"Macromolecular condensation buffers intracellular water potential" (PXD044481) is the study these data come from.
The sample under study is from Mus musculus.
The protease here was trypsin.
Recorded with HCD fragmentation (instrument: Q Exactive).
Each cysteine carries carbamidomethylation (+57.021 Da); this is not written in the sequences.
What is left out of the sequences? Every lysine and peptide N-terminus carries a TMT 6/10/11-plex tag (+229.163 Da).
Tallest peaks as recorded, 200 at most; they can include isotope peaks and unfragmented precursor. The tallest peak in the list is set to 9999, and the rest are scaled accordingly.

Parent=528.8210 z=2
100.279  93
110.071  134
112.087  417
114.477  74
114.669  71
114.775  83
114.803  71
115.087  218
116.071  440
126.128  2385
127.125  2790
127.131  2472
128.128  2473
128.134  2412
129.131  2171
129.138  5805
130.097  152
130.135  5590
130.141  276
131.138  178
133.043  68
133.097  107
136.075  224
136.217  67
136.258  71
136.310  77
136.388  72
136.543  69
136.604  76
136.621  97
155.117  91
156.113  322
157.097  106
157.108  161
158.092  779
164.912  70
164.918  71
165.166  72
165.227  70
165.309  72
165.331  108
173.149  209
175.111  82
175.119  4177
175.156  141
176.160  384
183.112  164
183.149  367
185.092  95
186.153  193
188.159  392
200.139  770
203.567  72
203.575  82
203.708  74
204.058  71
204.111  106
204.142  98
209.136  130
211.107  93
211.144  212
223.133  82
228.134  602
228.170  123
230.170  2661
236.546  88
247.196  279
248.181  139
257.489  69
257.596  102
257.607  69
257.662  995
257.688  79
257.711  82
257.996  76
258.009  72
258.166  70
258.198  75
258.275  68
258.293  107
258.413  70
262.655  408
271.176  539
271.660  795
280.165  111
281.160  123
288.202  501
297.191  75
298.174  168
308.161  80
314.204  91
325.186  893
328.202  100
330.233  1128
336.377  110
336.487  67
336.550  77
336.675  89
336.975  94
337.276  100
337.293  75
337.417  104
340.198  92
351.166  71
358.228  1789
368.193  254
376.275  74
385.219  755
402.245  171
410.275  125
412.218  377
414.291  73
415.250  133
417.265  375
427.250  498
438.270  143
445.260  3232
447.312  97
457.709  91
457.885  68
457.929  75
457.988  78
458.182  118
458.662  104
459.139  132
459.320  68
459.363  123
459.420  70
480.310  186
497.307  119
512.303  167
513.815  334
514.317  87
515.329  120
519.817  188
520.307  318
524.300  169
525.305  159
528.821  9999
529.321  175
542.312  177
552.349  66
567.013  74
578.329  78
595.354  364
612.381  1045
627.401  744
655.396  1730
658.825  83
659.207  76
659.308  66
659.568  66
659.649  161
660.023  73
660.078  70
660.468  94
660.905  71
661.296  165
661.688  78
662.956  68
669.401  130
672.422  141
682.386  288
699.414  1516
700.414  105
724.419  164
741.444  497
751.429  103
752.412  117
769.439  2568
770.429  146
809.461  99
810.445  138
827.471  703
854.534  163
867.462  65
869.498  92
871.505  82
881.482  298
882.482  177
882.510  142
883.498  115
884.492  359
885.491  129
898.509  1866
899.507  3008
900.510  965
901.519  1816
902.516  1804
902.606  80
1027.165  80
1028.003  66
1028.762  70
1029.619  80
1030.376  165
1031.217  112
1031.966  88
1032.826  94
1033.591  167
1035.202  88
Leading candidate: QSPINIR
How sure: 0.99
Next best: none found
Monoisotopic mass: 1055.6290 Da | Mass error: -1.5 ppm | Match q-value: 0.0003 | Species: Mus musculus
What each peak is:
- 528.82: p²⁺
- 129.14: reporter
- 130.14: reporter
- 175.12: y1
- 445.26: b2
- 127.13: reporter
- 230.17: whole tag
- 769.44: b5
- 128.13: reporter
- 127.13: reporter
- 128.13: reporter
- 126.13: reporter
- 129.13: reporter
- 358.23: b1
- 655.40: b4
- 699.41: y6
- 330.23: a1
- 612.38: y5
- 325.19: internal PIN
- 158.09: y1-NH3
- 200.14: internal IN-CO
- 385.22: y3-NH3
- 627.40: a4
- 228.13: internal IN
- 271.18: y2-NH3
- 288.20: y2
- 427.25: b2-H2O
- 741.44: a5
- 112.09: imm(R-NH3)
- 412.22: internal SPIN
- 417.27: a2
- 183.15: internal PI-CO
- 595.35: y5-NH3
- 520.31: p-NH3²⁺
- 682.39: y6-NH3
- 130.14: reporter
- 211.14: internal PI
- 519.82: p-H2O²⁺
- 131.14: reporter
- 542.31: b3
- 529.32: p²⁺ iso1
- 402.25: y3
- 524.30: b3-H2O
- 298.17: internal SPI
- 157.11: y1-H2O
- 438.27: internal PINI
- 515.33: y4
- 752.41: b5-NH3
- 280.17: internal SPI-H2O
- 157.10: internal SP-CO
- 700.41: y6 iso1
- 751.43: b5-H2O
- 185.09: internal SP